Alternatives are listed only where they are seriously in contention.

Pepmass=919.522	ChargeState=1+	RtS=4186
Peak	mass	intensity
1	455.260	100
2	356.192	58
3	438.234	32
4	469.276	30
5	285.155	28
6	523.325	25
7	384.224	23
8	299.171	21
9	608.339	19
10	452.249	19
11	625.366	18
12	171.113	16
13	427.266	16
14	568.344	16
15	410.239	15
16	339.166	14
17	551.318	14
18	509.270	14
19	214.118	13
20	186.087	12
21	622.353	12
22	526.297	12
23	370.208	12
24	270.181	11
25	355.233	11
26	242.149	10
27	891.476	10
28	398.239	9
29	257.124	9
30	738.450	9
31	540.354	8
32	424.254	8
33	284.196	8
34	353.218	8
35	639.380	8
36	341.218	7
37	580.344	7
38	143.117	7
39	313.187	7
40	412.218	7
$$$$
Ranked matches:
1) AVVNAIGLY (confident)
PTMs: none; Molecular formula: C43H70N10O12; Bond coverage: 7 of 8; Protein match: Rho guanine nucleotide exchange factor 1 (ARHGEF1, Q92888); Position in protein: 217-225; Taxon: Homo sapiens; Neutral mass: 918.515 Da; Order not fixed by the main ion series: A1-V2
Peak assignments: 455.26 -> b5; 356.19 -> internal NAIG; 438.23 -> b5-NH3; 285.16 -> internal VNA; 384.22 -> b4; 299.17 -> internal NAI; 608.34 -> b7-NH3; 625.37 -> b7; 171.11 -> b2; 427.27 -> a5; 568.34 -> b6; 551.32 -> b6-NH3; 270.18 -> b3; 355.23 -> internal AIGL; 242.15 -> internal AIG; 398.24 -> internal VNAI; 738.45 -> b8; 284.20 -> internal IGL; 143.12 -> a2; 313.19 -> internal VVN

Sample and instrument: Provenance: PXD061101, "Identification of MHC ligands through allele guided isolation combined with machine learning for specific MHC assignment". The analysed material came from Homo sapiens. Sample conditions: strain: LP-1; material: cell line MHC class I immunopeptides; extract: 50% acetonitrile C18 elution. Keep in mind that nobody digested this sample with a protease before measuring it. Setup: Q Exactive, HCD.